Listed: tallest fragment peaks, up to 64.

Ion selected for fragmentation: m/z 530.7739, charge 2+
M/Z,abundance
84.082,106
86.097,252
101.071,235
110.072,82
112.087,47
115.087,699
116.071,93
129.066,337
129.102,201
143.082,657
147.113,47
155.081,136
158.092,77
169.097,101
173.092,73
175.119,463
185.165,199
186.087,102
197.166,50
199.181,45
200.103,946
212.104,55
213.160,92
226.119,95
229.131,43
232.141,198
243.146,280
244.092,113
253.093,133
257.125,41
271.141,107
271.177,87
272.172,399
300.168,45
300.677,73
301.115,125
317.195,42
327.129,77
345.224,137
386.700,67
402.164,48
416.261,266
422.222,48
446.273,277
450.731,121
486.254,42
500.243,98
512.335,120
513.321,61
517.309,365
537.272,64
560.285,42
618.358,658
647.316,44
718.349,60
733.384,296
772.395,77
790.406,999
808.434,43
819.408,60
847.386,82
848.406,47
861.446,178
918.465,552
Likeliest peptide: AAGAGDTATIGR, very high, 99%
Modifications: none
Molecular formula: C42H73N15O17
Calculated monoisotopic mass: 1059.5309 Da
Backbone bonds with an ion: 10 of 11
Species: Frankia alni
Measured neutral mass: 1059.533 Da
Order taken from the database: none
Assigned peaks: 86.10 (immonium L/I), 101.07 (internal AG-CO), 112.09 (immonium R-NH3), 115.09 (a2), 129.07 (internal AG), 143.08 (b2), 155.08 (internal TA-H2O), 158.09 (y1-NH3), 173.09 (internal TA), 175.12 (y1), 186.09 (internal GAG), 200.10 (b3), 232.14 (y2), 243.15 (a4), 244.09 (internal AGD), 257.13 (internal AGAG), 271.14 (b4), 300.68 (y6-H2O 2+), 301.12 (internal GAGD), 345.22 (y3), 386.70 (y8-H2O 2+), 422.22 (y9-H2O 2+), 446.27 (y4), 450.73 (y10-H2O 2+), 486.25 (y11-H2O 2+), 517.31 (y5), 618.36 (y6), 733.38 (y7), 772.40 (y8-H2O), 790.41 (y8), 861.45 (y9), 918.47 (y10)

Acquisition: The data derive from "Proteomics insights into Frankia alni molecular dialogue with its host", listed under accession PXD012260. The sample analysed here came from Frankia alni ACN14a. Recorded for this sample: strain: ACN14a. Proteins were subjected to digestion with trypsin. Instrument = Q Exactive.